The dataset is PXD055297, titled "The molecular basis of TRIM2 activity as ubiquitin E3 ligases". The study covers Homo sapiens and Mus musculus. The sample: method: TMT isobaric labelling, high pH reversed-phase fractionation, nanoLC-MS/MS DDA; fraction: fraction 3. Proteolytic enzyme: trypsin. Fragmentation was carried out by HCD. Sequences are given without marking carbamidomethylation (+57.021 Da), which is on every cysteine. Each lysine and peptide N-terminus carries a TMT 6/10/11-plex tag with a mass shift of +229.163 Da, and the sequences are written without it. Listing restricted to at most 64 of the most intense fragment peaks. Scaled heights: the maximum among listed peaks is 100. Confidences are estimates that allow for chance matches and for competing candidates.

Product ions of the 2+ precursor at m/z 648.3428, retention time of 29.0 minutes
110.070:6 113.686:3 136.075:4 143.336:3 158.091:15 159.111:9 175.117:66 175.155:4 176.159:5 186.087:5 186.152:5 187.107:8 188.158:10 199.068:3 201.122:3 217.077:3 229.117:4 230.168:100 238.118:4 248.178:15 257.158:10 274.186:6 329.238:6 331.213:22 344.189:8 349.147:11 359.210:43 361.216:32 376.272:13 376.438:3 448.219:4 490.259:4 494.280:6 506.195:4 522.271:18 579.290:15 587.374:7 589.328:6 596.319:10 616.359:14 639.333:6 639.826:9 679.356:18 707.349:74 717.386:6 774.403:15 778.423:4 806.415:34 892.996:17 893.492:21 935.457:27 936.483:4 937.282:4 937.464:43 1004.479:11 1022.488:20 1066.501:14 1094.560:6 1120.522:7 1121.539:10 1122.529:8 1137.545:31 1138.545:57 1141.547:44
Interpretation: EYGQVESVR
Estimated probability: 0.99
Other possibilities: none
Molecular formula: C53[13C]4H91N14[15N]O19; Theoretical neutral mass: 1294.6720 Da; Mass error: -0.8 ppm; Share of listed intensity explained: 66%; Backbone bonds with an ion: 8 of 8; Protein: RNA-binding protein 34 (Rbm34, Q8C5L7); Residues: 211-219; Taxon: Mus musculus; Measured neutral mass: 1294.671 Da; Order not shown by the fragments: none
Identified fragments: 136.08 -> imm. Y, 158.09 -> y1-NH3+, 159.11 -> int(SV-CO), 175.12 -> y1+, 186.09 -> int(GQ), 187.11 -> int(SV), 201.12 -> int(VE-CO), 229.12 -> int(VE), 230.17 -> intact tag, 257.16 -> y2-NH3+, 274.19 -> y2+, 331.21 -> a1+, 344.19 -> y3-NH3+, 349.15 -> int(YGQ), 359.21 -> b1+, 361.22 -> y3+, 490.26 -> y4+, 494.28 -> a2+, 522.27 -> b2+, 579.29 -> b3+, 589.33 -> y5+, 639.33 -> prec-H2O++, 639.83 -> prec-NH3++, 679.36 -> a4+, 707.35 -> b4+, 717.39 -> y6+, 774.40 -> y7+, 778.42 -> a5+, 806.42 -> b5+, 935.46 -> b6+, 937.46 -> y8+, 1004.48 -> b7-H2O+, 1022.49 -> b7+